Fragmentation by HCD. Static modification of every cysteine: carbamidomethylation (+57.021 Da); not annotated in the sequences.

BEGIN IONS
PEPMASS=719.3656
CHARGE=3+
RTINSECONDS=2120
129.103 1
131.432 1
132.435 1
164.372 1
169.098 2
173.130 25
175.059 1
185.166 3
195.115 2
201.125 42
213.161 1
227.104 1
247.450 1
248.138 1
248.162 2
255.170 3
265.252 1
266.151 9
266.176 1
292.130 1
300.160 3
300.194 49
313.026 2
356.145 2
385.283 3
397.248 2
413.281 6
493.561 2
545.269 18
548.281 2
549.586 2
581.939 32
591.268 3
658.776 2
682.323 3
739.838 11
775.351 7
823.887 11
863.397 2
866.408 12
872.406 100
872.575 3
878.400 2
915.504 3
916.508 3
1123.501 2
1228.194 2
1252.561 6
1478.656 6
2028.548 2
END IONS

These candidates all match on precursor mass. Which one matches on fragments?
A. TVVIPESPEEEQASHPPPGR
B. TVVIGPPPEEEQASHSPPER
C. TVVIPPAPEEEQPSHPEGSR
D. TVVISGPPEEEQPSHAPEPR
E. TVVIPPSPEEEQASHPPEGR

Answer: C (TVVIPPAPEEEQPSHPEGSR).

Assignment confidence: 99%
Fragment annotation:
* 872.406 = y_16^2+
* 300.194 = b_3
* 201.125 = b_2
* 173.130 = a_2
* 545.269 = y_5
* 866.408 = y_8
* 739.838 = y_13^2+
* 823.887 = y_15^2+
* 266.151 = int(PPA)
* 775.351 = y_14^2+
* 1478.656 = y_13
* 1252.561 = y_11
* 413.281 = b_4
* 385.283 = a_4
* 682.323 = y_6
* 185.166 = int(VI-CO)
* 1123.501 = y_10
* 863.397 = y_16-H2O^2+
* 195.115 = int(PP)
* 169.098 = int(PA)
* 356.145 = int(PEE)
* 213.161 = int(VI)
* 227.104 = int(PE)